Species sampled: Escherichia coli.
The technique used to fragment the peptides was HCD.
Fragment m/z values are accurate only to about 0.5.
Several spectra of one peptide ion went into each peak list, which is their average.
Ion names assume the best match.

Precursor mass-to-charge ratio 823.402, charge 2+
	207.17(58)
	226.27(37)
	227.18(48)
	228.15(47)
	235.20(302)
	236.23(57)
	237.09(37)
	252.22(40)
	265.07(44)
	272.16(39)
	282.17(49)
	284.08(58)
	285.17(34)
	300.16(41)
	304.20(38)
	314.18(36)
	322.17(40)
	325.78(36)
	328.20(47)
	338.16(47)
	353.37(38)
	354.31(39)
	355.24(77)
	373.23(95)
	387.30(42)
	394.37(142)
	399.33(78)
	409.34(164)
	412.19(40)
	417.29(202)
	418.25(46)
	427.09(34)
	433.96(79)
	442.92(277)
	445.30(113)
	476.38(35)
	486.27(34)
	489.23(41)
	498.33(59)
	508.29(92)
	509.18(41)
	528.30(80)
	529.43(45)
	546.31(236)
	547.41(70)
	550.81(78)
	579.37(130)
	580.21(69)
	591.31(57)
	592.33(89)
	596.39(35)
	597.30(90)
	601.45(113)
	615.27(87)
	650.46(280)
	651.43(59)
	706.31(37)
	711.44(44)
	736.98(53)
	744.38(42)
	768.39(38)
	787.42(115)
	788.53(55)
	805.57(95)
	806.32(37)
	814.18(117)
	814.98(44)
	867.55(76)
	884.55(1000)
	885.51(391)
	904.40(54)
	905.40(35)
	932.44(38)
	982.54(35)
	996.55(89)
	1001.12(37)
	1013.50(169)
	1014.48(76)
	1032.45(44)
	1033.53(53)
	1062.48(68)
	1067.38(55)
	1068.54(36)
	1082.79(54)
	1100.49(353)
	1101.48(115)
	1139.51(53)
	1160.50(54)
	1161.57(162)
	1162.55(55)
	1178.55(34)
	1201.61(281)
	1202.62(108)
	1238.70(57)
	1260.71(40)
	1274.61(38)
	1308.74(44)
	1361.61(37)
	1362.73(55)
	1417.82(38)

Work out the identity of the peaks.
y8 884.55
y8 isotope 885.51
y10 1100.49
y11 1201.61
y6 650.46
y8++ 442.92
b5 546.31
a4 417.29
y9 1013.50
y3 409.34
y7++ 394.37
y5 579.37
y7 787.42
y10 isotope 1101.48
b4 445.30
y11++ 601.45
y11 isotope 1202.62
y4 508.29
y11-H2O++ 592.33
b9 or y9-NH3 996.55
b6-H2O 615.27
b5-H2O 528.30
y10++ 550.81
y8-NH3 867.55
y9 isotope 1014.48
b5 isotope 547.41
y6 isotope 651.43
b2-H2O 207.17
y7 isotope 788.53
b3 282.17
y2 338.16
b13 1308.74
b7-H2O 744.38
y4 isotope 509.18

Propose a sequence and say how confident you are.
E(pyro)LGYTSEPHAAVAYR
Confidence: 99%

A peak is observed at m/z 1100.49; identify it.
The signal at m/z 1100.49 corresponds to y10, namely the last 10 residues (SEPHAAVAYR), charge 1+.